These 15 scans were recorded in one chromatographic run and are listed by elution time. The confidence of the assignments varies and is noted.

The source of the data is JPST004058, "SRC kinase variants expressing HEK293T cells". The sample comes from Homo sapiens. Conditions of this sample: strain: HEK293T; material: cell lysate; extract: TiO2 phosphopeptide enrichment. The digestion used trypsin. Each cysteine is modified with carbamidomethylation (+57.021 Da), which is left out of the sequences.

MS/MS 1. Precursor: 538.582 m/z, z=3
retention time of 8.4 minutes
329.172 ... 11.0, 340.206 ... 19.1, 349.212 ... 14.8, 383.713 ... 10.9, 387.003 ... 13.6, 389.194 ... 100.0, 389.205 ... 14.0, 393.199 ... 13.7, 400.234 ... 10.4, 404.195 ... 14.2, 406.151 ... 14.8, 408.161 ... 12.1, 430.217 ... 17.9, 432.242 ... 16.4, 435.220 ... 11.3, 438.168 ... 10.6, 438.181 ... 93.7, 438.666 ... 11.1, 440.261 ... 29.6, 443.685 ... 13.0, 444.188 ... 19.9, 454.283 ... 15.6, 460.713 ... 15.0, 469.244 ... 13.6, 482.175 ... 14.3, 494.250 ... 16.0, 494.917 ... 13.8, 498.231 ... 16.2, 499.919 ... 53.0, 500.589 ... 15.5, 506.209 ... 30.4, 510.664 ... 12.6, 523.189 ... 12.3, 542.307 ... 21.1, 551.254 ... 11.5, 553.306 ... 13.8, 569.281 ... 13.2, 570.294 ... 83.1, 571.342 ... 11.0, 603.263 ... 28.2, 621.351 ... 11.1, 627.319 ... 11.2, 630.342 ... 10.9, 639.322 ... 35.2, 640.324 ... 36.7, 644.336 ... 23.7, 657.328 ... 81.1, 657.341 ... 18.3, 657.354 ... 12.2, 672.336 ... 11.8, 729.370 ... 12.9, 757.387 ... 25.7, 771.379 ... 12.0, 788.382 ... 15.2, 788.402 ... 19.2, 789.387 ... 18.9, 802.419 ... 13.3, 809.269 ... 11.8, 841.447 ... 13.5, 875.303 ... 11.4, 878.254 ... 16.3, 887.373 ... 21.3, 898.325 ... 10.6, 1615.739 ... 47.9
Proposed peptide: DRGVAASAGSS(ph)GENKK [weak]; DRGVAASAGS(ph)SGENKK [very weak]
The site of the modification is ambiguous.
From protein: Replication factor C subunit 4 (RFC4, P35249)
Neutral mass: 1612.724 Da
Fragment annotation, taking the likeliest candidate: 329.172 b7++, 393.199 b9++, 430.217 y9-H3PO4++, 443.685 y8++, 570.294 b6, 639.322 b7-H2O, 644.336 y6-H3PO4, 657.328 b7, 788.382 y8-H3PO4

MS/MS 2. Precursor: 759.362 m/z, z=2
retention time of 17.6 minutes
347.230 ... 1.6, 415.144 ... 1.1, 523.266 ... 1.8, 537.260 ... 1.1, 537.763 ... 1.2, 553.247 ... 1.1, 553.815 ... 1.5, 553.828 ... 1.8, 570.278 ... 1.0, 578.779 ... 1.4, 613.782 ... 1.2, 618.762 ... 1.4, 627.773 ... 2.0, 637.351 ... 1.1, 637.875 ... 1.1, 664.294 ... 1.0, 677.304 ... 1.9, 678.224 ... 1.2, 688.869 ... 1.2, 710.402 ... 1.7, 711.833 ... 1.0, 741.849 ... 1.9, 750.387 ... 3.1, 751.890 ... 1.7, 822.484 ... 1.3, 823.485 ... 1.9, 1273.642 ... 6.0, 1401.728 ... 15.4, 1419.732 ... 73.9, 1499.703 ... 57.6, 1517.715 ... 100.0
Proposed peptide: EDS(ph)QRPGAHLTVK [strong]
Formula: C60H101N20O24P
Calculated mass: 1516.7035 Da
Bond coverage: 4 of 12
Neutral mass: 1516.709 Da
Fragment annotation: 347.230 y3, 537.260 b10-H3PO4++, 537.763 b10-H3PO4++ isotope, 553.828 y10++, 627.773 b11-H2O++, 677.304 b12-H2O++, 678.224 b5-H2O, 822.484 y8, 1273.642 y11, 1517.715 precursor

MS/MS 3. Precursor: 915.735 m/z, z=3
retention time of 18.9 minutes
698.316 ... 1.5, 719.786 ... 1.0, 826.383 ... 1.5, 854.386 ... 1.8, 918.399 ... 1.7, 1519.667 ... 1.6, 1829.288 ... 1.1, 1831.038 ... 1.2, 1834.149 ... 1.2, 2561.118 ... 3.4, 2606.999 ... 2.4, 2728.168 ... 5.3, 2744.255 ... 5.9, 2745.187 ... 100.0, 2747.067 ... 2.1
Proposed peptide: GQQQQQQQQGAVGHGYY(ph)MAGGTSQK [very weak]; GQQQQQQQQGAVGHGY(ph)YMAGGTSQK [very weak]; GQQQQQQQQGAVGHGYYMAGGTS(ph)QK [very weak]
The site of the modification is ambiguous.
Neutral mass: 2744.183 Da
Fragment annotation, taking the likeliest candidate: 698.316 b6, 826.383 b7, 2745.187 precursor

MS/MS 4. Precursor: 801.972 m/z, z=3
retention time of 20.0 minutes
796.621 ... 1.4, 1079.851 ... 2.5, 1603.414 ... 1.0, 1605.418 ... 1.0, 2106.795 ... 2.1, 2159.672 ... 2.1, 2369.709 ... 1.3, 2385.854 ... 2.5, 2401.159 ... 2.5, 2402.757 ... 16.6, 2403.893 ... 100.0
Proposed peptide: HCFTSPDY(ph)QQQCHEMAER [very weak]; HCFTS(ph)PDYQQQCHEMAER [very weak]
The site of the modification is ambiguous.
Neutral mass: 2402.894 Da
Fragment annotation, taking the likeliest candidate: 2106.795 y16, 2403.893 precursor

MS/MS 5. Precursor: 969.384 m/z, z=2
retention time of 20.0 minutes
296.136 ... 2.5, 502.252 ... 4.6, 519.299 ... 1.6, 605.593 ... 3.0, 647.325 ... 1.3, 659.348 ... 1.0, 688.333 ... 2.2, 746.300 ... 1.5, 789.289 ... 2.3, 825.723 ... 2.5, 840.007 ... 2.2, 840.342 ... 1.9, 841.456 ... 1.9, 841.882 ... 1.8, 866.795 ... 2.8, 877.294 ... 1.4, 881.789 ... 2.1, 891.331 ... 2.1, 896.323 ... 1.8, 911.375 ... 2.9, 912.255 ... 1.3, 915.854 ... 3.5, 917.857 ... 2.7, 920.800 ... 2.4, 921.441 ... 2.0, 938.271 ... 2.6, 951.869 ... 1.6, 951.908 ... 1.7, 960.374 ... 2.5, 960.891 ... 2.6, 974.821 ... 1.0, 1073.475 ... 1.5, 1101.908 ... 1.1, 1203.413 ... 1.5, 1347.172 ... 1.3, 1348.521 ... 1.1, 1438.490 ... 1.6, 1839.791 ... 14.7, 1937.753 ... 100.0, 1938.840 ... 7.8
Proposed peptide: GHTASES(ph)DEQQWPEEK [weak]; GHTAS(ph)ESDEQQWPEEK [weak]
The site of the modification is ambiguous.
From protein: Sister chromatid cohesion protein PDS5 homolog B (PDS5B, Q9NTI5)
Neutral mass: 1936.753 Da
Fragment annotation, taking the likeliest candidate: 296.136 b3, 502.252 y4, 688.333 y5, 896.323 b15++, 960.374 precursor-H2O++, 1937.753 precursor

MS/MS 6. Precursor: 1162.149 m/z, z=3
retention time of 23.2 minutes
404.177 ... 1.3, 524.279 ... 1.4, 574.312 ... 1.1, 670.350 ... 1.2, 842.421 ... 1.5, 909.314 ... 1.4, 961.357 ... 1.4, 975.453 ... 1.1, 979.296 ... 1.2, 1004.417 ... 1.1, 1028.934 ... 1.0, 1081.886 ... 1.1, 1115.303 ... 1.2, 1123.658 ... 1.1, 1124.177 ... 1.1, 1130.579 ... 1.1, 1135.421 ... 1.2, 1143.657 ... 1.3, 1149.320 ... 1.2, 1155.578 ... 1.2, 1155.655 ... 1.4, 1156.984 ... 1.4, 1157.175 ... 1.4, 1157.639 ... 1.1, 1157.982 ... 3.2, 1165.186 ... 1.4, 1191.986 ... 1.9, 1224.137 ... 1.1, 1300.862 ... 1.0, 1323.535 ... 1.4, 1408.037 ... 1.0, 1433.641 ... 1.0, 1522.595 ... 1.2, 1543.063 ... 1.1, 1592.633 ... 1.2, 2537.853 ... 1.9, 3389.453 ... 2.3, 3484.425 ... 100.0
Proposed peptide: none found
Neutral mass: 3483.425 Da

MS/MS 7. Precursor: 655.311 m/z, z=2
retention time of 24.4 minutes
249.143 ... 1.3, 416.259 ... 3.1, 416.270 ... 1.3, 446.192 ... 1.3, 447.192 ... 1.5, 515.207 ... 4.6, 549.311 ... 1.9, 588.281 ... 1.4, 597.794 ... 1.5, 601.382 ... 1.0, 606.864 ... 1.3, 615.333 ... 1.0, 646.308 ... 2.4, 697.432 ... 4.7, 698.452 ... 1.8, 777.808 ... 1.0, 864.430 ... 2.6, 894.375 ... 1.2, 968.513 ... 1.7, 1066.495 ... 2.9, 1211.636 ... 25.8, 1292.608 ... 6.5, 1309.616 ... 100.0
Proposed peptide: DKSDS(ph)PAIQLR [very strong]
Formula: C51H89N16O22P
Calculated mass: 1308.6075 Da
Bond coverage: 5 of 10
From protein: Paired amphipathic helix protein Sin3a (SIN3A, Q96ST3)
Neutral mass: 1308.607 Da
Fragment annotation: 416.259 y3, 515.207 b5-H3PO4, 597.794 y10++, 646.308 precursor-H2O++, 697.432 y6, 864.430 y7, 968.513 y9-H3PO4, 1066.495 y9, 1309.616 precursor

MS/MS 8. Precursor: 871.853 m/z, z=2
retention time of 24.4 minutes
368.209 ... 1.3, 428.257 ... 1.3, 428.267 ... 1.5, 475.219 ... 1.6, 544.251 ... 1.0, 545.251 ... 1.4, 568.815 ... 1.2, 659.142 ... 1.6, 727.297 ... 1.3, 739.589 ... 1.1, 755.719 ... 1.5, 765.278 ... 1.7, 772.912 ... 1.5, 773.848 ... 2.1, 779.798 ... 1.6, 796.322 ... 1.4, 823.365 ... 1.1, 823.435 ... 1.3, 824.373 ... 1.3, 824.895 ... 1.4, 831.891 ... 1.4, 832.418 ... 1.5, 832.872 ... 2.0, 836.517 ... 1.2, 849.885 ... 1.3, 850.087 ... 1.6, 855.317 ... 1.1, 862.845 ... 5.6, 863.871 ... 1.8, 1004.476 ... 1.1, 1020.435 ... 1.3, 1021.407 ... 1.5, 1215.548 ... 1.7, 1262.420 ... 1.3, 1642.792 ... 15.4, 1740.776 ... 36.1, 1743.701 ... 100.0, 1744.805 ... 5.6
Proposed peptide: RGPGLYY(ph)VDS(ph)EGNR [weak]; RGPGLY(ph)YVDS(ph)EGNR [very weak]; RGPGLY(ph)Y(ph)VDSEGNR [very weak]
The site of the modification is ambiguous.
From protein: Proteasome subunit beta type-5 (PSMB5, P28074)
Neutral mass: 1741.691 Da
Fragment annotation, taking the likeliest candidate: 368.209 b4, 475.219 y4, 544.251 y5-H3PO4, 765.278 y12++, 862.845 precursor-H2O++, 1262.420 y9

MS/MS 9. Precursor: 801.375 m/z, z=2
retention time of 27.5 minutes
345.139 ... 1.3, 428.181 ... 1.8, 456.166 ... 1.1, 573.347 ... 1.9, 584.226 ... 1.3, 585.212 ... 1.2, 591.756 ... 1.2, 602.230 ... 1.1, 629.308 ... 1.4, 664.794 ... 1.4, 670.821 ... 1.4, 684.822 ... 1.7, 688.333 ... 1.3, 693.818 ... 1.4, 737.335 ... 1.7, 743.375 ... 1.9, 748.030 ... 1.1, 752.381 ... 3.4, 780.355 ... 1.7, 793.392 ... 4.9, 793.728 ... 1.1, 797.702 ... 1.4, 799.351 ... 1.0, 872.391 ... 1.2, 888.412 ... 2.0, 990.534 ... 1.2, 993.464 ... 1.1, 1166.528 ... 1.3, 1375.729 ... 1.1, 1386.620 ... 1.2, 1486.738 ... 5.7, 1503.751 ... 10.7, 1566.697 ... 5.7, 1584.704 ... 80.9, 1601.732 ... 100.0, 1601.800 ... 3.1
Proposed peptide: QSEQELAY(ph)LERR [strong]
Formula: C64H105N20O26P
Calculated mass: 1600.7247 Da
Bond coverage: 5 of 11
From protein: RNA-binding protein 6 (RBM6, P78332)
Neutral mass: 1600.735 Da
Fragment annotation: 345.139 b3, 456.166 b4-NH3, 573.347 y4, 584.226 b5-H2O, 585.212 b5-NH3, 602.230 b5, 629.308 y9++, 684.822 y10-H2O++, 693.818 y10++, 737.335 y11++, 752.381 precursor-H3PO4++, 799.351 y5-NH3, 1386.620 y10

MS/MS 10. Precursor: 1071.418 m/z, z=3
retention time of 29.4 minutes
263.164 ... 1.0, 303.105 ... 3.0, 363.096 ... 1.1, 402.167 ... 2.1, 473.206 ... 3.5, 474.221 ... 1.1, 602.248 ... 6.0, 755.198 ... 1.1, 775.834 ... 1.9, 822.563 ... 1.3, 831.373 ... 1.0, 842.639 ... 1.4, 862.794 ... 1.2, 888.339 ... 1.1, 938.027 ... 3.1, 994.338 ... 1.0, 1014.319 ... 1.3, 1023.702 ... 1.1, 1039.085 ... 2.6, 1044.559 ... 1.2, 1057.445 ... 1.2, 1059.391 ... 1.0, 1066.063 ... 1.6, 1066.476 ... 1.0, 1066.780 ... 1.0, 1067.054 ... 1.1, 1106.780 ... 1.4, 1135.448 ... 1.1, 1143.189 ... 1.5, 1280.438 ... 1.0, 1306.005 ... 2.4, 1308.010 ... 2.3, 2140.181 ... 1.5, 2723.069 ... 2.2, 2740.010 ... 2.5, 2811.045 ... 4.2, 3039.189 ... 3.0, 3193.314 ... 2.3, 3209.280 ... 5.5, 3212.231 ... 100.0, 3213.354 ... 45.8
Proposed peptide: (ac)-MEVAEPSS(ph)PTEEEEEEEEHS(ph)AEPRPR [very weak]; (ac)-MEVAEPS(ph)S(ph)PTEEEEEEEEHSAEPRPR [very weak]; (ac)-MEVAEPSS(ph)PT(ph)EEEEEEEEHSAEPRPR [very weak]; (ac)-MEVAEPS(ph)SPTEEEEEEEEHS(ph)AEPRPR [very weak]
The site of the modification is ambiguous.
Neutral mass: 3211.232 Da
Fragment annotation, taking the likeliest candidate: 263.164 y4++, 303.105 b2, 402.167 b3, 473.206 b4, 602.248 b5, 1306.005 y21++, 2740.010 y22, 2811.045 y23, 3039.189 y25, 3212.231 precursor

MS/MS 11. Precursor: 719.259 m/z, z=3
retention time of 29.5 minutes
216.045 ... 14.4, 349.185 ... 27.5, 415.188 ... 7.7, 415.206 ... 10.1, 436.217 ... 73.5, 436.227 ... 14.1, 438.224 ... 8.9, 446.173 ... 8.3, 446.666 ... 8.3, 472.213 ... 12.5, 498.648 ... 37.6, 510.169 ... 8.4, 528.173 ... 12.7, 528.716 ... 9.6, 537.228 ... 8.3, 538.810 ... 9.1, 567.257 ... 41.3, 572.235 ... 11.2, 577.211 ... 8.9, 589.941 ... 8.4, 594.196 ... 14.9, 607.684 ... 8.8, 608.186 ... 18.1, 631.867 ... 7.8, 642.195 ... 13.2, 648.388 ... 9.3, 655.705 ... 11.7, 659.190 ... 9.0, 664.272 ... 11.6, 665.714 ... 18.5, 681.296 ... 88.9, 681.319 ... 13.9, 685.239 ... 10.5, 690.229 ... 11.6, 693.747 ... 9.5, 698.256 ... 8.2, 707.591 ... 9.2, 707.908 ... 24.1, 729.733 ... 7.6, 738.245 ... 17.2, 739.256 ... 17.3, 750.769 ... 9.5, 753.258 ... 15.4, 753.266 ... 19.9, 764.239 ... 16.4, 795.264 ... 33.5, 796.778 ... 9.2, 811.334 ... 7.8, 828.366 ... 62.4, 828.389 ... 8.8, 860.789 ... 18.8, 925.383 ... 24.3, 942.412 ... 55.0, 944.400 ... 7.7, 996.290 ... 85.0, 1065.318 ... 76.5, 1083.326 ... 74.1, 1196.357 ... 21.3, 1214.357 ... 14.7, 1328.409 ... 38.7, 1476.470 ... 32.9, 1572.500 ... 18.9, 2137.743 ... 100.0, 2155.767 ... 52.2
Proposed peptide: CSSSSSSSSSSSSSSS(ph)SSSSSR [very weak]; CSSSSSSSSSSSSSSSS(ph)SSSSR [very weak]; CSSSSSSSSSSSSSS(ph)SSSSSSR [very weak]; CSSSSSSSSSSSSSSSSS(ph)SSSR [very weak]
The site of the modification is ambiguous.
Neutral mass: 2154.755 Da
Fragment annotation, taking the likeliest candidate: 349.185 y3, 436.217 y4, 685.239 y14-NH3++, 693.747 y14++, 2155.767 precursor

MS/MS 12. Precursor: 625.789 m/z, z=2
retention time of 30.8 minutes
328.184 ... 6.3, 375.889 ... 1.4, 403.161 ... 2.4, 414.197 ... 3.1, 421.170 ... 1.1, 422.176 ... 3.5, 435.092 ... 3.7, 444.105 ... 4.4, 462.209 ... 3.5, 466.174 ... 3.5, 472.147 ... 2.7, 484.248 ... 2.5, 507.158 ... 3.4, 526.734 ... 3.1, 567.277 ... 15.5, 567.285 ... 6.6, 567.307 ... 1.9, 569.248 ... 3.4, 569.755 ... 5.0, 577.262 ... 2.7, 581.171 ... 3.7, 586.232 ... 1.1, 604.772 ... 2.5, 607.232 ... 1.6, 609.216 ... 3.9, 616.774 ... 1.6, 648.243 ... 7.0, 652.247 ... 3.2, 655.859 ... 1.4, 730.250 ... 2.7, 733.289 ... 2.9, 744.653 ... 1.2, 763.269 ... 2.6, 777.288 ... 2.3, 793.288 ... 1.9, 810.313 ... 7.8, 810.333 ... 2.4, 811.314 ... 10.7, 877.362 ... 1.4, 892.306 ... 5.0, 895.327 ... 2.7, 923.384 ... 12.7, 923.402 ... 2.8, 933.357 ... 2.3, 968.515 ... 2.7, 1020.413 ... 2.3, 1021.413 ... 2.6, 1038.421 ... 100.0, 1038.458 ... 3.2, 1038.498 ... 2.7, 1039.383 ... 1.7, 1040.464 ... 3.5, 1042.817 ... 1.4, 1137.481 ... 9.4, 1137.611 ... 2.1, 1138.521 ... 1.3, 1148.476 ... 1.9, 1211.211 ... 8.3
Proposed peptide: LVDLY(ph)YQEK [very strong]
Formula: C55H84N11O20P
Calculated mass: 1249.5632 Da
Bond coverage: 5 of 8
From protein: Superkiller complex protein 3 (SKIC3, Q6PGP7)
Neutral mass: 1249.563 Da
Fragment annotation: 328.184 b3, 403.161 internal YQE-H2O, 421.170 internal YQE, 472.147 internal DLY(ph), 567.277 y4, 569.248 y8++, 616.774 precursor-H2O++, 648.243 internal LY(ph)YQ, 793.288 y5-NH3, 810.313 y5, 923.384 y6, 1020.413 y7-H2O, 1021.413 y7-H2O isotope, 1038.421 y7, 1137.481 y8

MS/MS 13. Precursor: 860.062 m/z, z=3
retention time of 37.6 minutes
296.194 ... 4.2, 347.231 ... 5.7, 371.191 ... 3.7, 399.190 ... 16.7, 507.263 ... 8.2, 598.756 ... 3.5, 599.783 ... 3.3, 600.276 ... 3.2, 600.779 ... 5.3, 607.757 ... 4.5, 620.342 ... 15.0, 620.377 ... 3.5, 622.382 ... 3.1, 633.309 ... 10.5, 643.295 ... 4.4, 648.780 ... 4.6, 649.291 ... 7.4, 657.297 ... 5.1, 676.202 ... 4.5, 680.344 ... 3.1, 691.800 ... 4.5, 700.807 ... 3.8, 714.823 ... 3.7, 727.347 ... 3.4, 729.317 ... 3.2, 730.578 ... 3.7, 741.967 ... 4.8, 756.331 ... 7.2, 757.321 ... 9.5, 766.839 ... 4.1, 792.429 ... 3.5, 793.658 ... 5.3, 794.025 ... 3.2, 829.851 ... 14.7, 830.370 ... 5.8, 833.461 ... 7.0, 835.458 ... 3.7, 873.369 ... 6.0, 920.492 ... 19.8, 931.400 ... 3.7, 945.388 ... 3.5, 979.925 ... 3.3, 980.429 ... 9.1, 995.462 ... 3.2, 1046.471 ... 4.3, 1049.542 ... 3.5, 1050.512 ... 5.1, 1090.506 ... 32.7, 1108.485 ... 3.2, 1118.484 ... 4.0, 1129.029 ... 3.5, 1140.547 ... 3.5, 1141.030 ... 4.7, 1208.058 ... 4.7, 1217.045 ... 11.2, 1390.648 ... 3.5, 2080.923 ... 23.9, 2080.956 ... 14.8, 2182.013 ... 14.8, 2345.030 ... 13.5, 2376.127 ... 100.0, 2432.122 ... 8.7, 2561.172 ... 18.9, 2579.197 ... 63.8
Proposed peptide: SDPVVSY(ph)RETVSEESNVLCLSK [strong]
Formula: C105H173N28O43PS
Calculated mass: 2577.1670 Da
Bond coverage: 13 of 21
From protein: Elongation factor 2 (EEF2, P13639)
Neutral mass: 2577.164 Da
Fragment annotation: 347.231 y3, 399.190 b4, 507.263 y4, 598.756 b10-H2O++, 607.757 b10++, 620.342 y5, 633.309 y11++, 648.780 b11-NH3++, 657.297 b11++, 691.800 b12-H2O++, 700.807 b12++, 756.331 b13-H2O++, 829.851 b14++, 833.461 y7, 873.369 b15++, 920.492 y8, 979.925 b17++, 1049.542 y9, 1090.506 y18++, 2080.923 y17, 2345.030 b20, 2376.127 y20

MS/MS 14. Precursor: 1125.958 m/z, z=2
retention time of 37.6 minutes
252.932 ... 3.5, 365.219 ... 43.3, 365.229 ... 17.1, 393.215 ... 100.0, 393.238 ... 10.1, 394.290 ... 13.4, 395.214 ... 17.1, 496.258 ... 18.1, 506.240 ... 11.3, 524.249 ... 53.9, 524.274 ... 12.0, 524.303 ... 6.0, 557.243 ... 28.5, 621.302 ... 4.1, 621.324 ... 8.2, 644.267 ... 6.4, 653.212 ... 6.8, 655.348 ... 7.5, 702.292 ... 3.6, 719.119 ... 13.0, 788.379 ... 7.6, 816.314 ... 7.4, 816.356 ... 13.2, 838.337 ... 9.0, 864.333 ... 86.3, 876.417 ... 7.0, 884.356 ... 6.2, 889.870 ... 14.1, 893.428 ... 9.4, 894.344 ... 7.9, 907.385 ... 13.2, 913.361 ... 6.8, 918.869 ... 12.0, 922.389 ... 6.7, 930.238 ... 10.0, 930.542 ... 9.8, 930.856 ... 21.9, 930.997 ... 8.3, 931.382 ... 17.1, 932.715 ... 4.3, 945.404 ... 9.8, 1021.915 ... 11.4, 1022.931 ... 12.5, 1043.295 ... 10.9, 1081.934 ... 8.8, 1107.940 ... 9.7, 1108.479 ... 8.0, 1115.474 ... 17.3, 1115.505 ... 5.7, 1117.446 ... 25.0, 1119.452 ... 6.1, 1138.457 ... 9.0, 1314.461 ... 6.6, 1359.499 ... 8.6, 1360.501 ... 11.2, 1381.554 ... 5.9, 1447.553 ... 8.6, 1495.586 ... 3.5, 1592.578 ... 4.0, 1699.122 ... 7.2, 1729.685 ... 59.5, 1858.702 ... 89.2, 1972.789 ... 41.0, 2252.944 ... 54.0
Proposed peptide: (pyro)-QPAIMPGQSY(ph)GLEDGSCSYK [strong]
Formula: C93H140N23O36PS2
Calculated mass: 2249.9010 Da
Bond coverage: 9 of 19
From protein: Heterogeneous nuclear ribonucleoprotein L (HNRNPL, P14866)
Neutral mass: 2249.901 Da
Fragment annotation: 365.219 a4, 393.215 b4, 496.258 a5, 506.240 b5-H2O, 524.249 b5, 557.243 y4, 621.302 b6, 644.267 y5, 788.379 b8-H2O, 816.314 y7, 864.333 y15++, 893.428 b9, 1021.915 y18++, 1115.474 y10, 1117.446 precursor-NH3++, 1858.702 y16

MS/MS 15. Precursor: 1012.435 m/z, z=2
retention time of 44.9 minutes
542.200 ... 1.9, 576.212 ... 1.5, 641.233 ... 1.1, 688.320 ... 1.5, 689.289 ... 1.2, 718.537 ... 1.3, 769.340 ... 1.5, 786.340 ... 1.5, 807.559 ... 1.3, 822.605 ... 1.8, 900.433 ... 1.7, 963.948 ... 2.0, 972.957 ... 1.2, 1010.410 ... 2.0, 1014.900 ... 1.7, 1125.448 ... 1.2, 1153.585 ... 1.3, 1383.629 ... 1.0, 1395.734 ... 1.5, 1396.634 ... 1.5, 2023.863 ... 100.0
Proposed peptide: GQY(ph)ISPFHDIPIY(ph)ADK [strong]
Formula: C88H128N20O31P2
Calculated mass: 2022.8530 Da
Bond coverage: 6 of 15
From protein: Inorganic pyrophosphatase (PPA1, Q15181)
Neutral mass: 2022.855 Da
Fragment annotation: 542.200 b4, 576.212 y4, 689.289 y5, 786.340 y6, 1010.410 b8, 1125.448 b9, 2023.863 precursor